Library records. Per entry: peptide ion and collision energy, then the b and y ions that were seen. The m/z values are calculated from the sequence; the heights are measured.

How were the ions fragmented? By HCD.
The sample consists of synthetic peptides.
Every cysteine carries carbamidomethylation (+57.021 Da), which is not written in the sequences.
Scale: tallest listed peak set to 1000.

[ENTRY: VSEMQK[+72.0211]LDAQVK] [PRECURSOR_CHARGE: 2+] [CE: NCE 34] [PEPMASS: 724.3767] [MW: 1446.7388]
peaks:
m/z=147.113, I=358 [y1];
m/z=187.108, I=278 [b2];
m/z=246.181, I=289 [y2];
m/z=316.150, I=430 [b3];
m/z=374.240, I=153 [y3];
m/z=445.277, I=556 [y4];
m/z=447.191, I=62 [b4];
m/z=501.285, I=72 [y8(2+)];
m/z=502.242, I=94 [b8(2+)];
m/z=560.304, I=815 [y5];
m/z=566.805, I=106 [y9(2+)];
m/z=575.249, I=58 [b5];
m/z=673.388, I=1000 [y6];
m/z=775.365, I=32 [b6];
m/z=873.504, I=939 [y7];
m/z=1001.563, I=473 [y8];
m/z=1003.477, I=36 [b8];
m/z=1132.603, I=495 [y9];
m/z=1202.572, I=29 [b10];
m/z=1261.646, I=220 [y10];
m/z=1348.678, I=167 [y11]

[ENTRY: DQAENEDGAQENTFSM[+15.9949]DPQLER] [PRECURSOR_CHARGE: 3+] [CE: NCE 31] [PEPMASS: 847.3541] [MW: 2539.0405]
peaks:
m/z=175.119, I=558 [y1];
m/z=209.126, I=7 [y3(2+)];
m/z=244.093, I=955 [b2];
m/z=304.162, I=257 [y2];
m/z=315.130, I=208 [b3];
m/z=321.682, I=40 [y5(2+)];
m/z=379.196, I=24 [y6(2+)];
m/z=417.246, I=166 [y3];
m/z=444.173, I=171 [b4];
m/z=496.229, I=16 [y8(2+)];
m/z=545.304, I=71 [y4];
m/z=558.215, I=85 [b5];
m/z=569.763, I=25 [y9(2+)];
m/z=620.287, I=66 [y10(2+)];
m/z=642.357, I=1000 [y5];
m/z=677.309, I=7 [y11(2+)];
m/z=687.258, I=129 [b6];
m/z=757.384, I=179 [y6];
m/z=805.859, I=11 [y13(2+)];
m/z=841.378, I=5 [y14(2+)];
m/z=859.306, I=26 [b8];
m/z=904.419, I=174 [y7];
m/z=930.344, I=67 [b9];
m/z=991.451, I=497 [y8];
m/z=1048.945, I=11 [y18(2+)];
m/z=1058.402, I=48 [b10];
m/z=1113.466, I=9 [y19(2+)];
m/z=1138.520, I=123 [y9];
m/z=1187.445, I=7 [b11];
m/z=1239.567, I=45 [y10];
m/z=1353.610, I=65 [y11];
m/z=1482.653, I=25 [y12];
m/z=1610.712, I=10 [y13]

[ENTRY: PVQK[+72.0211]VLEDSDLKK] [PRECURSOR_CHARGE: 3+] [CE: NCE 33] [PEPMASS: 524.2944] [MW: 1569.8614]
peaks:
m/z=147.113, I=239 [y1];
m/z=197.128, I=110 [b2];
m/z=263.155, I=253 [b4(2+)];
m/z=275.208, I=200 [y2];
m/z=295.679, I=70 [y5(2+)];
m/z=312.689, I=52 [b5(2+)];
m/z=325.187, I=299 [b3];
m/z=353.193, I=56 [y6(2+)];
m/z=388.292, I=184 [y3];
m/z=417.714, I=34 [y7(2+)];
m/z=474.256, I=68 [y8(2+)];
m/z=503.319, I=49 [y4];
m/z=523.790, I=29 [y9(2+)];
m/z=525.303, I=1000 [b4];
m/z=590.351, I=293 [y5];
m/z=623.848, I=17 [y10(2+)];
m/z=624.372, I=735 [b5];
m/z=687.877, I=26 [y11(2+)];
m/z=705.378, I=529 [y6];
m/z=737.456, I=111 [b6];
m/z=834.420, I=717 [y7];
m/z=866.498, I=21 [b7];
m/z=947.504, I=418 [y8];
m/z=981.525, I=16 [b8];
m/z=1046.573, I=78 [y9];
m/z=1246.689, I=26 [y10]

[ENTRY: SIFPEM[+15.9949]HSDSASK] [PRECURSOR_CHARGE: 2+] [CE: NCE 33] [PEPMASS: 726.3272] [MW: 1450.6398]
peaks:
m/z=147.113, I=243 [y1];
m/z=201.123, I=582 [b2];
m/z=234.145, I=175 [y2];
m/z=348.192, I=36 [b3];
m/z=392.214, I=189 [y4];
m/z=439.687, I=52 [y8(2+)];
m/z=504.209, I=32 [y9(2+)];
m/z=507.241, I=60 [y5];
m/z=552.735, I=1000 [y10(2+)];
m/z=594.273, I=420 [y6];
m/z=626.269, I=478 [y11(2+)];
m/z=731.332, I=203 [y7];
m/z=878.367, I=125 [y8];
m/z=1007.410, I=93 [y9];
m/z=1104.463, I=573 [y10];
m/z=1251.531, I=150 [y11]

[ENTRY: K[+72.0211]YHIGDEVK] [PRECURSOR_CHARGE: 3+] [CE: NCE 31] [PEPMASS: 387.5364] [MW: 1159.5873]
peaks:
m/z=147.113, I=1000 [y1];
m/z=246.181, I=197 [y2];
m/z=251.126, I=39 [b3(2+)];
m/z=274.140, I=62 [y5(2+)];
m/z=330.682, I=49 [y6(2+)];
m/z=364.187, I=130 [b2];
m/z=393.693, I=119 [b6(2+)];
m/z=399.211, I=160 [y7(2+)];
m/z=458.214, I=167 [b7(2+)];
m/z=480.743, I=109 [y8(2+)];
m/z=501.246, I=198 [b3];
m/z=547.272, I=390 [y5];
m/z=614.330, I=61 [b4];
m/z=660.356, I=256 [y6];
m/z=671.351, I=46 [b5];
m/z=915.421, I=77 [b7]